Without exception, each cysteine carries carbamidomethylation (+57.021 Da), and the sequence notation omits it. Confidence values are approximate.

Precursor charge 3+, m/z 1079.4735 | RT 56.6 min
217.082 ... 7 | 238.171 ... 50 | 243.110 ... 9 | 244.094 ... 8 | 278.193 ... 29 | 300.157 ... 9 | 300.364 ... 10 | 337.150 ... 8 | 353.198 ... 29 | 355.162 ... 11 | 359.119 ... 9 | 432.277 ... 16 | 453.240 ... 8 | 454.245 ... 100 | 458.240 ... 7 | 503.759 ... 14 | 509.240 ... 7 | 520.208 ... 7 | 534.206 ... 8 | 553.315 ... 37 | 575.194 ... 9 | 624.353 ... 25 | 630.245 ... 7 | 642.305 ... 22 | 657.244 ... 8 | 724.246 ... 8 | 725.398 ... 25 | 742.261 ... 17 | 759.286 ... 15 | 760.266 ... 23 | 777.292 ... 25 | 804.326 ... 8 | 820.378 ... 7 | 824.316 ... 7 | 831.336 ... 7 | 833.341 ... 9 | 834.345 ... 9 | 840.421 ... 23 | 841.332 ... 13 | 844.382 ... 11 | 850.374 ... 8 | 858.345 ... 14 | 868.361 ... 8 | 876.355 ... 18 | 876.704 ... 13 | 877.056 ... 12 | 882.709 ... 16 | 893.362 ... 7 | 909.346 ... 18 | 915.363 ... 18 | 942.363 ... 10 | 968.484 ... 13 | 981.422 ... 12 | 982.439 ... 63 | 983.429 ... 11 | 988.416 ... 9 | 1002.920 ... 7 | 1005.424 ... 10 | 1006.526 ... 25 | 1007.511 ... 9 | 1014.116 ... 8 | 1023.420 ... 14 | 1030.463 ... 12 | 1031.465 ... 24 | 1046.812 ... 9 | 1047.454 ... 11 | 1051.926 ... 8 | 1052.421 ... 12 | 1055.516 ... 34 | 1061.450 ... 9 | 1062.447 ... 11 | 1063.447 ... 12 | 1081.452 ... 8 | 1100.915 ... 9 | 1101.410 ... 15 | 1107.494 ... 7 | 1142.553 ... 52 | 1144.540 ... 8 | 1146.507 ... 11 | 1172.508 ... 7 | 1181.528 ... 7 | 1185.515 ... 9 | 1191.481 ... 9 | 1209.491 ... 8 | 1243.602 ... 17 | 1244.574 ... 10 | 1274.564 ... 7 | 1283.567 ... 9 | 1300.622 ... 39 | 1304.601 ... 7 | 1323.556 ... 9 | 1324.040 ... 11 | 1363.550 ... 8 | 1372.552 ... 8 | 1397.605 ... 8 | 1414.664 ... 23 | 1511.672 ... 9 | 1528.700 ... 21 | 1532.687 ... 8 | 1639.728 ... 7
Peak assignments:
ion	m/z
y(2) +SK(+4.03)	238.171
y(3) +D	353.198
y(4) +T	454.245
y(5) +V	553.315
y(6) +A	624.353
y(7) +T	725.398
y(8) +D	840.421
y(9) +Q	968.484
y(10) +S	1055.516
y(11) +S	1142.553
y(12) +T	1243.602
y(13) +G	1300.622
y(14) +N	1414.664
y(15) +N	1528.700
y(22)^2	1107.494
b(5)	534.206
b(7) +NE	777.292
b(8) +V	876.355
b(9) +F	1023.420
b(11) +GE	1209.491
y(13)-NH3^2	642.305
y(15)-NH3	1511.672
y(16)-NH3	1639.728
y(16)-NH3^2	820.378
y(23)-NH3^2	1172.508
b(6)-H2O	630.245
b(7)-H2O	759.286
b(7)-NH3	760.266
b(8)-H2O	858.345
b(9)-H2O	1005.424
b(10)-H2O	1062.447
b(11)-H2O	1191.481
internal SE	217.082
internal NQ	243.110
internal NE	244.094
internal EDN	359.119
b(10)-H2O M+1	1063.447
Leading candidate: TTSEDNEVFGEADANQNNGTSSQDTAVTDSK(+4.03)
Probability correct: 0.99
Other possibilities: n/a
Elemental formula: C127H194[2H]4N38O61
Precursor mass error: +5.4 ppm
Protein's organism: Homo sapiens
Measured neutral mass: 3235.399 Da

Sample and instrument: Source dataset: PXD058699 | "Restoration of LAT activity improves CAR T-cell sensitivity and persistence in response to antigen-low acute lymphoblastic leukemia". Organism of origin: Homo sapiens. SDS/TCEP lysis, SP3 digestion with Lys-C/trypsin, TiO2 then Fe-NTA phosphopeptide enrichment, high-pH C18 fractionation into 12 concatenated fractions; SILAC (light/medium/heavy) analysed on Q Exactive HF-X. The sample: strain: Jurkat (CD22BBz CAR clone) co-incubated with NALM6; material: cells; time: 15 min co-incubation; extract: phosphopeptides (TiO2 and Fe-NTA enrichment); fraction: high pH fraction 6. Digestion protease: trypsin. The peptide ions were fragmented by HCD; the mass spectrometer was Q Exactive HF-X.